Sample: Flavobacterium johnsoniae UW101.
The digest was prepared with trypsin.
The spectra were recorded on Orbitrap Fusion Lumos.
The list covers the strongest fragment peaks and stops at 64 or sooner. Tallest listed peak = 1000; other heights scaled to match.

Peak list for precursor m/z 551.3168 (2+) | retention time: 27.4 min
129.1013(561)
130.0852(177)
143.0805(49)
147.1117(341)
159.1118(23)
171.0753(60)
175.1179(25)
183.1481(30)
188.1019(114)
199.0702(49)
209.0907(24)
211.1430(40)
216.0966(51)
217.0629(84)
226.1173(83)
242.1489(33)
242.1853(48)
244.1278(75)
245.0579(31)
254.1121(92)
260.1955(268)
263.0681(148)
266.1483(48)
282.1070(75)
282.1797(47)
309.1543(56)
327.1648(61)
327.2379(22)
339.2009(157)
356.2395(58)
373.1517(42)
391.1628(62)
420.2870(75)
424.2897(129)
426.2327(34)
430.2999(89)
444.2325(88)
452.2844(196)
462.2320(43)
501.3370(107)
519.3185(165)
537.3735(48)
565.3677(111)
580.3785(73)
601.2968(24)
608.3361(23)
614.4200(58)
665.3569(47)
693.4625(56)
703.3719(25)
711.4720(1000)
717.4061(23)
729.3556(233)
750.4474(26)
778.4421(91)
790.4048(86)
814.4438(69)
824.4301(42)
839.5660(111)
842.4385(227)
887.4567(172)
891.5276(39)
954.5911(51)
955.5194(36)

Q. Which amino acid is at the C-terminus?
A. Lysine, written K.

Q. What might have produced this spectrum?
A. M[+15.9949]DKPLAGILK (0.99)

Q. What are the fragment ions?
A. 147.1117 y1, 260.1955 y2, 430.2999 y4, 501.3370 y5, 614.4200 y6, 711.4720 y7, 356.2395 y7²⁺, 839.5660 y8, 420.2870 y8²⁺, 954.5911 y9, 263.0681 b2, 391.1628 b3, 601.2968 b5, 729.3556 b7, 842.4385 b8, 955.5194 b9, 129.1013 y1-H2O, 130.0852 y1-NH3, 242.1853 y2-H2O, 199.0702 b2-CH4SO, 245.0579 b2-H2O, 327.1648 b3-CH4SO, 373.1517 b3-H2O, 608.3361 b6-CH4SO, 665.3569 b7-CH4SO, 778.4421 b8-CH4SO, 824.4301 b8-H2O, 891.5276 b9-CH4SO, 814.4438 a8, 519.3185 prec-CH4SO²⁺, 183.1481 int. PL-CO, 211.1430 int. PL, 242.1489 int. LAG, 244.1278 int. DK, 282.1797 int. PLA, 339.2009 int. PLAG, 452.2844 int. PLAGI, 565.3677 int. PLAGIL
Probably co-isolated: NTPSIQWEK/2 at m/z 551.78, with 216.0966 b2, 462.2320 y3, 703.3719 y5, 790.4048 y6, 887.4567 y7